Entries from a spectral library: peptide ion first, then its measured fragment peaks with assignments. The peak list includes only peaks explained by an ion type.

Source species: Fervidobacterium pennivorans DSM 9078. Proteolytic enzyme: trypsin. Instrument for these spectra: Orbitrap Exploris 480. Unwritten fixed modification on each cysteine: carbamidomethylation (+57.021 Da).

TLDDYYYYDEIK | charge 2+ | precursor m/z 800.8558
1386.573 ... 15 (y10)
1271.539 ... 5 (y9)
1156.518 ... 7 (y8)
993.452 ... 14 (y7)
830.392 ... 14 (y6)
667.329 ... 10 (y5)
605.224 ... 3 (int. DYYY)
571.201 ... 6 (int. YYDE)
557.187 ... 5 (int. DDYY)
504.267 ... 7 (y4)
445.189 ... 4 (b4)
442.160 ... 5 (int. DYY)
408.141 ... 5 (int. YDE)
394.124 ... 8 (int. DDY)
389.239 ... 3 (y3)
371.229 ... 4 (y3-18)
358.158 ... 2 (int. DEI)
344.144 ... 3 (int. LDD)
330.166 ... 5 (b3)
327.133 ... 5 (int. YY)
299.139 ... 4 (int. YY-28)
279.097 ... 3 (int. DY)
260.196 ... 6 (y2)
251.101 ... 2 (int. DY-28)
245.077 ... 4 (int. DE)
229.119 ... 3 (int. LD)
215.139 ... 21 (b2)
187.144 ... 100 (a2)
147.113 ... 8 (y1)
136.076 ... 18 (Y immonium)
130.086 ... 4 (y1-17)
129.102 ... 11 (y1-18)
Probability: 0.99

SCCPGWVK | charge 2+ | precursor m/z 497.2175
746.367 ... 41 (y6)
729.347 ... 8 (y6-17)
586.337 ... 74 (y5)
501.193 ... 13 (int. CPGW)
489.282 ... 18 (y4)
440.228 ... 16 (int. PGWV)
432.266 ... 13 (y3)
341.162 ... 30 (int. PGW)
315.110 ... 10 (int. CPG)
248.070 ... 56 (b2)
246.181 ... 15 (y2)
220.075 ... 18 (a2)
159.092 ... 23 (W immonium)
147.113 ... 56 (y1)
133.043 ... 54 (C(cam) immonium)
130.086 ... 37 (y1-17)
129.102 ... 100 (y1-18)
Probability: 0.99